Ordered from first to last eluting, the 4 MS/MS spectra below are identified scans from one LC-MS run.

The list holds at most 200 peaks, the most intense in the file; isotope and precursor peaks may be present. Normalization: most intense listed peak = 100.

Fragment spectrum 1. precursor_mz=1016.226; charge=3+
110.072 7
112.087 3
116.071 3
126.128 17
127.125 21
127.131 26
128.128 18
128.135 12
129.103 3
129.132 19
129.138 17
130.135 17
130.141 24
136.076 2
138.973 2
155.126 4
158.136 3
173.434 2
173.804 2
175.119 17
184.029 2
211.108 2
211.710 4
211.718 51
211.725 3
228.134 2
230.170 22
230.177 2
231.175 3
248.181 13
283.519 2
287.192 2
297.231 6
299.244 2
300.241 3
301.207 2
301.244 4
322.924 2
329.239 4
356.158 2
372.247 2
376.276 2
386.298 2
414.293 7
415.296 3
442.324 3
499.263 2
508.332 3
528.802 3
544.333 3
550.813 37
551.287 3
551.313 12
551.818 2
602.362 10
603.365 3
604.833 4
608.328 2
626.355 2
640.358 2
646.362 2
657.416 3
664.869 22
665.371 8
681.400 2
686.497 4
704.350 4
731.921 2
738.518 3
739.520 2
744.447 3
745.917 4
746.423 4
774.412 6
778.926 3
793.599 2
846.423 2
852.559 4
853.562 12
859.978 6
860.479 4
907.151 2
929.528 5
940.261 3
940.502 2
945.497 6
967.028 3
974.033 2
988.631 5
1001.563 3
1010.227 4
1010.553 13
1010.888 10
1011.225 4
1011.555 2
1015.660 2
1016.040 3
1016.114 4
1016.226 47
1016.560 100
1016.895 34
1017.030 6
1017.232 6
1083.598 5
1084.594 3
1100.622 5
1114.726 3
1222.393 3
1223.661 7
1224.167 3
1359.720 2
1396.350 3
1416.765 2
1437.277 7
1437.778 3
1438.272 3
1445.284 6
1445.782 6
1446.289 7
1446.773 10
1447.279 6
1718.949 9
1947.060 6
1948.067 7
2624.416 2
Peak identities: 175.119 -> y1, 602.362 -> y5, 774.412 -> y7, 1100.622 -> y10, 550.813 -> y10++, 608.328 -> y11++, 664.869 -> y12++, 778.926 -> y14++, 1359.720 -> y22++, 329.239 -> b1, 686.497 -> b2, 508.332 -> b5++, 1114.726 -> b6, 681.400 -> b8++, 745.917 -> b9++, 1718.949 -> b11, 859.978 -> b11++, 1947.060 -> b13, 974.033 -> b13++, 1083.598 -> y10-NH3, 301.244 -> a1, 1010.227 -> prec-H2O+++, 1010.553 -> prec-NH3+++, 1016.226 -> prec+++, 112.087 -> R-NH3 immonium, 230.170 -> intact tag, 126.128 -> reporter ion, 127.125 -> reporter ion, 127.131 -> reporter ion, 128.128 -> reporter ion, 128.135 -> reporter ion, 129.132 -> reporter ion, 129.138 -> reporter ion, 130.135 -> reporter ion, 130.141 -> reporter ion, 231.175 -> intact tag M+1, 551.313 -> y10++ M+1, 551.818 -> y10++ M+2, 603.365 -> y5 M+1, 665.371 -> y12++ M+1, 746.423 -> b9++ M+1, 860.479 -> b11++ M+1, 1010.888 -> prec-NH3+++ M+1, 1011.225 -> prec-NH3+++ M+2, 1011.555 -> prec-NH3+++ M+3, 1016.560 -> prec+++ M+1, 1016.895 -> prec+++ M+2, 1017.232 -> prec+++ M+3, 1084.594 -> y10-NH3 M+1, 1948.067 -> b13 M+1
Match: [TMT6plex]-VK[TMT6plex]ISEVC[Carbamidomethyl]SELDIDGLRGDIVTNR [firm]
Elemental formula: C124[13C]8H226N34[15N]2O43S; Intensity explained: 66%; Species: Synechococcus elongatus

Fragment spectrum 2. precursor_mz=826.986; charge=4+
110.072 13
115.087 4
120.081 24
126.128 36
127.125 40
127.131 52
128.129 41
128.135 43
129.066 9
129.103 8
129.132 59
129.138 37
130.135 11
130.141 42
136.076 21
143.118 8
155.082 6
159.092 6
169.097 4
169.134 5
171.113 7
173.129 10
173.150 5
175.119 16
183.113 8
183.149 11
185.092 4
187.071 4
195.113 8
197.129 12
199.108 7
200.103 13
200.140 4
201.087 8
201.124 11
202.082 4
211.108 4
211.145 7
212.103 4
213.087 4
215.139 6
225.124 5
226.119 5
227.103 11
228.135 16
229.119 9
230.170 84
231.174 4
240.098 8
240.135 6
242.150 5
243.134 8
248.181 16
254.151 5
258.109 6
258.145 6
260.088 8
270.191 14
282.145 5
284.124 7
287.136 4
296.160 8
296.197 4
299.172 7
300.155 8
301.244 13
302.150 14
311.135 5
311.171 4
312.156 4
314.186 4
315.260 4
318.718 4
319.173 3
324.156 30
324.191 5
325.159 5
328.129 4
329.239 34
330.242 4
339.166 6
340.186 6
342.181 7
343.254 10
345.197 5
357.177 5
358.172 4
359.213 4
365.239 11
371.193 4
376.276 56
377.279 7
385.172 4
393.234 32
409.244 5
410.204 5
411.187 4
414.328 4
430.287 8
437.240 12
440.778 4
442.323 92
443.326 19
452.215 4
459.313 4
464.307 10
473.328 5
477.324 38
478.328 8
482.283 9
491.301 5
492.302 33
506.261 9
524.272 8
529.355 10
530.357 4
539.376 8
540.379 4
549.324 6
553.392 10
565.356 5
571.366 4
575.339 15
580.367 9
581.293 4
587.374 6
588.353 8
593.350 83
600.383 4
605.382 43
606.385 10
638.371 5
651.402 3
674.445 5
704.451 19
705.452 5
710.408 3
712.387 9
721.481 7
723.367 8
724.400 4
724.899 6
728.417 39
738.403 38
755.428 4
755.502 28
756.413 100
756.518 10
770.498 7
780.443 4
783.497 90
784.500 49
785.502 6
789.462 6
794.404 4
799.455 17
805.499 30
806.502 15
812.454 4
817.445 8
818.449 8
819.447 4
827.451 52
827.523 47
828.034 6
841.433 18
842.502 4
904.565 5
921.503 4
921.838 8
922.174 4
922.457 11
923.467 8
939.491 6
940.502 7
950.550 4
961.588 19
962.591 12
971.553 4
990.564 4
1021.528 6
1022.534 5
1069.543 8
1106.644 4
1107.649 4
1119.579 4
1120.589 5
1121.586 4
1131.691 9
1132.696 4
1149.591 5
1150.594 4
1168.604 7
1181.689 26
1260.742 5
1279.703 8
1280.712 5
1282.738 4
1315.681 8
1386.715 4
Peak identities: 376.276 -> y1, 477.324 -> y2, 605.382 -> y3, 704.451 -> y4, 805.499 -> y5, 904.565 -> y6, 961.588 -> y7, 1131.691 -> y9, 1260.742 -> y10, 329.239 -> b1, 442.323 -> b2, 539.376 -> b3, 783.497 -> b5, 1106.644 -> b8, 459.313 -> y2-H2O, 587.374 -> y3-H2O, 588.353 -> y3-NH3, 301.244 -> a1, 414.328 -> a2, 755.502 -> a5, 228.135 -> internal GLG, 240.135 -> internal GVT-H2O, 258.145 -> internal GVT, 282.145 -> internal LEG-H2O, 287.136 -> internal SAQ, 299.172 -> internal AQV, 300.155 -> internal LEG, 324.156 -> internal PPE, 340.186 -> internal PEL, 342.181 -> internal PPF, 357.177 -> internal EGLG, 358.172 -> internal SAQA, 371.193 -> internal QLE, 437.240 -> internal PPEL, 524.272 -> internal PPELS, 120.081 -> F immonium, 230.170 -> intact tag, 126.128 -> reporter ion, 127.125 -> reporter ion, 127.131 -> reporter ion, 128.129 -> reporter ion, 128.135 -> reporter ion, 129.132 -> reporter ion, 129.138 -> reporter ion, 130.135 -> reporter ion, 130.141 -> reporter ion, 231.174 -> intact tag M+1, 325.159 -> internal PPE M+1, 330.242 -> b1 M+1, 377.279 -> y1 M+1, 443.326 -> b2 M+1, 478.328 -> y2 M+1, 540.379 -> b3 M+1, 606.385 -> y3 M+1, 705.452 -> y4 M+1, 784.500 -> b5 M+1, 785.502 -> b5 M+2, 806.502 -> y5 M+1, 962.591 -> y7 M+1, 1107.649 -> b8 M+1, 1132.696 -> y9 M+1
Match: [TMT6plex]-VLPPFPPELSAQAQVQLEGLGVTVQTK[TMT6plex] [good]
Elemental formula: C146[13C]8H252N34[15N]2O43; Intensity explained: 49%
Probably mixed in: [TMT6plex]-TVVC[Carbamidomethyl]QVAEEINTDLIIMGSR, charge 3, m/z 826.44; its peaks: 175.119 -> y1, 319.173 -> y3, 430.287 -> b2, 529.355 -> b3, 789.462 -> y7, 817.445 -> b5, 1119.579 -> y10

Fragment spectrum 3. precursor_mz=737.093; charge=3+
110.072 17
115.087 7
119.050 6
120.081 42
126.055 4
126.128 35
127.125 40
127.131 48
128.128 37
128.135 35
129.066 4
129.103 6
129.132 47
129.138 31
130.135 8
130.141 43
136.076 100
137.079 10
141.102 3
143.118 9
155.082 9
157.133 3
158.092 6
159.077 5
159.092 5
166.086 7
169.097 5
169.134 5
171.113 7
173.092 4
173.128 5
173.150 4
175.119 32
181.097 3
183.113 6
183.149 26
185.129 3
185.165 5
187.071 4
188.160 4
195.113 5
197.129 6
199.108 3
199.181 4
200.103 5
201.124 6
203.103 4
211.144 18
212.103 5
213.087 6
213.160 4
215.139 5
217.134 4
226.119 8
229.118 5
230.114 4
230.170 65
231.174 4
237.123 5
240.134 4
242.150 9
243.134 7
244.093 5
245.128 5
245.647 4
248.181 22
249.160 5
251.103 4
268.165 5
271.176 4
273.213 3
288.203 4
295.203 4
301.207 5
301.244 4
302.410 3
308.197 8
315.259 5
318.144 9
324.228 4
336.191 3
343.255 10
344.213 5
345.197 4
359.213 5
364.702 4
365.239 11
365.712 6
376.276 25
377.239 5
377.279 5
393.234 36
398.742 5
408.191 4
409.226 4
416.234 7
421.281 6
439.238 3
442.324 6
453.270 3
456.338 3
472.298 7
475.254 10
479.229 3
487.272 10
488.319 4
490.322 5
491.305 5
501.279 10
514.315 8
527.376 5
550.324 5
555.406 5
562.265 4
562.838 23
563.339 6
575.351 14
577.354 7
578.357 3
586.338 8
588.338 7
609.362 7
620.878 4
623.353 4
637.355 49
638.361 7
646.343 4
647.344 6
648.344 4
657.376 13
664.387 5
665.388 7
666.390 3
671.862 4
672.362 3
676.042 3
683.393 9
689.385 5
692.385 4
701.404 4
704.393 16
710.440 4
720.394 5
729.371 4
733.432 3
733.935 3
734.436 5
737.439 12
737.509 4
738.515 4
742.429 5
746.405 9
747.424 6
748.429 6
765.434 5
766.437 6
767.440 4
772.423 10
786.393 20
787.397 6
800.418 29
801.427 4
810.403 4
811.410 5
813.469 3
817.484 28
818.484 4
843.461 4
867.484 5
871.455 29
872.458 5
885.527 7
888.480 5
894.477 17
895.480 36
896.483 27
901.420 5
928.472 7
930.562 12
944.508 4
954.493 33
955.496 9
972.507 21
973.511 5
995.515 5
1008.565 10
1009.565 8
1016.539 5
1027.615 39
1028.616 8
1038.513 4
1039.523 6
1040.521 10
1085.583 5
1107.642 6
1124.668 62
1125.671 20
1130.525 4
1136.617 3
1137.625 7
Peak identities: 175.119 -> y1, 288.203 -> y2, 488.319 -> y4, 575.351 -> y5, 704.393 -> y6, 817.484 -> y7, 930.562 -> y8, 1027.615 -> y9, 514.315 -> y9++, 1124.668 -> y10, 562.838 -> y10++, 393.234 -> b1, 637.355 -> b3, 800.418 -> b4, 871.455 -> b5, 972.507 -> b6, 1085.583 -> b7, 158.092 -> y1-NH3, 271.176 -> y2-NH3, 1107.642 -> y10-NH3, 954.493 -> b6-H2O, 365.239 -> a1, 609.362 -> a3, 772.423 -> a4, 843.461 -> a5, 944.508 -> a6, 155.082 -> internal AT-H2O, 173.092 -> internal AT, 173.128 -> internal TV-CO, 183.113 -> internal TV-H2O, 183.149 -> internal LP-CO, 185.165 -> internal VL-CO, 195.113 -> internal PP, 197.129 -> internal TL-H2O, 201.124 -> internal TV, 211.144 -> internal LP, 213.160 -> internal VL, 215.139 -> internal TL, 217.134 -> internal PF-CO, 243.134 -> internal LE, 245.128 -> internal PF, 308.197 -> internal LPP, 324.228 -> internal PIL, 408.191 -> internal PFY, 421.281 -> internal LPPI, 453.270 -> internal PILE, 479.229 -> internal PFYA, 550.324 -> internal PPILE, 120.081 -> F immonium, 136.076 -> Y immonium, 230.170 -> intact tag, 126.128 -> reporter ion, 127.125 -> reporter ion, 127.131 -> reporter ion, 128.128 -> reporter ion, 128.135 -> reporter ion, 129.132 -> reporter ion, 129.138 -> reporter ion, 130.135 -> reporter ion, 130.141 -> reporter ion, 137.079 -> Y immonium M+1, 231.174 -> intact tag M+1, 563.339 -> y10++ M+1, 638.361 -> b3 M+1, 801.427 -> b4 M+1, 818.484 -> y7 M+1, 872.458 -> b5 M+1, 955.496 -> b6-H2O M+1, 973.511 -> b6 M+1, 1028.616 -> y9 M+1, 1125.671 -> y10 M+1
Match: [TMT6plex]-YPFYATLPPILESTVLR [firm]
Elemental formula: C104[13C]4H166N21[15N]O27; Intensity explained: 61%; Species: Synechococcus elongatus

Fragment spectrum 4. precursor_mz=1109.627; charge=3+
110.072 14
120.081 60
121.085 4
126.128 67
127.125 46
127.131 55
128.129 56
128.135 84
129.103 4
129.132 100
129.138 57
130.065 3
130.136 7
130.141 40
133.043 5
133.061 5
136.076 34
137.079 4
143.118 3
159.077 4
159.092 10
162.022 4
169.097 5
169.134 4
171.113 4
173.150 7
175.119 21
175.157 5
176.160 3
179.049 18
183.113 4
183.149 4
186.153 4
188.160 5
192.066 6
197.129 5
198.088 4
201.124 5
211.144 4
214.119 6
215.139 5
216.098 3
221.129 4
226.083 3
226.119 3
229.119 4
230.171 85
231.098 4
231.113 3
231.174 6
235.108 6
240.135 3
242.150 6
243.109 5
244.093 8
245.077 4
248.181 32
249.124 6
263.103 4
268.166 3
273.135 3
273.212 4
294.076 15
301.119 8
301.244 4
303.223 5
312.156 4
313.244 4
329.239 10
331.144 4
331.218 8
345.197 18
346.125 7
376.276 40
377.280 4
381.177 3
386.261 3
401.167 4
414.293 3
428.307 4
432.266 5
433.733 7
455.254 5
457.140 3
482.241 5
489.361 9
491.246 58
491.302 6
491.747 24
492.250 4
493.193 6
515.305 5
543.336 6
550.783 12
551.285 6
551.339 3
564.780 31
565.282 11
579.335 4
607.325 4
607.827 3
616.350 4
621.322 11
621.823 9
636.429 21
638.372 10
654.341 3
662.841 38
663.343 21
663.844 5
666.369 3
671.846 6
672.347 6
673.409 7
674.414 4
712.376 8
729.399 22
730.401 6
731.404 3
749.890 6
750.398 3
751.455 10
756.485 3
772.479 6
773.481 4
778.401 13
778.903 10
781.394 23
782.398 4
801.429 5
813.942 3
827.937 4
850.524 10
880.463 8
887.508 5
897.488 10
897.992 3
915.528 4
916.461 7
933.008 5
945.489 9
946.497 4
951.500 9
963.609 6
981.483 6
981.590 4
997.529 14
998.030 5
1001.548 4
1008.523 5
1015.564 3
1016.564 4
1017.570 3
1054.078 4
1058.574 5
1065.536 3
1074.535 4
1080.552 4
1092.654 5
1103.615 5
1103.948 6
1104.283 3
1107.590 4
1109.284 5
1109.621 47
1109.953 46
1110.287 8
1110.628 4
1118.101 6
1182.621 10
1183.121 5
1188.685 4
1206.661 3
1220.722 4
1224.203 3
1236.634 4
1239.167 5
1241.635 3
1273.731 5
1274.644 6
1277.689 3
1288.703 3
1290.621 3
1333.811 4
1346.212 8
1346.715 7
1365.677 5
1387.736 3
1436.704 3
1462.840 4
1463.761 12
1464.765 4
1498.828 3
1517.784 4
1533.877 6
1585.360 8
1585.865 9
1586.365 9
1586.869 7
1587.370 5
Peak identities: 376.276 -> y1, 489.361 -> y2, 636.429 -> y3, 751.455 -> y4, 850.524 -> y5, 963.609 -> y6, 1092.654 -> y7, 1220.722 -> y8, 1462.840 -> y10, 1533.877 -> y11, 981.590 -> y13++, 1188.685 -> y17++, 1224.203 -> y18++, 1273.731 -> y19++, 1498.828 -> y23++, 331.218 -> b1, 432.266 -> b2, 579.335 -> b3, 666.369 -> b4, 781.394 -> b5, 880.463 -> b6, 951.500 -> b7, 1008.523 -> b8, 1107.590 -> b9, 1236.634 -> b10, 1365.677 -> b11, 1436.704 -> b12, 897.488 -> b13++, 933.008 -> b14++, 997.529 -> b15++, 1054.078 -> b16++, 1118.101 -> b17++, 1182.621 -> b18++, 1239.167 -> b19++, 1288.703 -> b20++, 1346.212 -> b21++, 303.223 -> a1, 551.339 -> a3, 638.372 -> a4, 1103.615 -> prec-H2O+++, 1109.621 -> prec+++, 120.081 -> F immonium, 230.171 -> intact tag, 126.128 -> reporter ion, 127.125 -> reporter ion, 127.131 -> reporter ion, 128.129 -> reporter ion, 128.135 -> reporter ion, 129.132 -> reporter ion, 129.138 -> reporter ion, 130.136 -> reporter ion, 130.141 -> reporter ion, 121.085 -> F immonium M+1, 231.174 -> intact tag M+1, 377.280 -> y1 M+1, 782.398 -> b5 M+1, 897.992 -> b13++ M+1, 998.030 -> b15++ M+1, 1103.948 -> prec-H2O+++ M+1, 1104.283 -> prec-H2O+++ M+2, 1109.953 -> prec+++ M+1, 1110.287 -> prec+++ M+2, 1110.628 -> prec+++ M+3, 1183.121 -> b18++ M+1, 1346.715 -> b21++ M+1
Match: [TMT6plex]-TTFSDVAGVEEAK[TMT6plex]AELQEIVDFLK[TMT6plex] [good]
Elemental formula: C142[13C]12H247N30[15N]3O47; Intensity explained: 53%

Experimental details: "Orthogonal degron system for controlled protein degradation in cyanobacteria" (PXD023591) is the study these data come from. The sample material stems from Synechococcus elongatus PCC 7942 = FACHB-805. The study installs and optimizes an orthogonal degron system for inducible, controlled protein degradation in the cyanobacterium Synechococcus elongatus PCC 7942. Proteome-wide effects were assessed by TMT-labelled quantitative proteomics comparing uninduced cultures with cultures induced for 2 h and 4 h, three replicates each, all multiplexed in one run. Acetone precipitation, TFE-assisted reduction/alkylation, trypsin/LysC digestion, C18 StageTip cleanup, TMT labelling and pooling; nanoLC C18 125-min gradient on Q Exactive HF-X, top-15 HCD DDA. Digested with trypsin.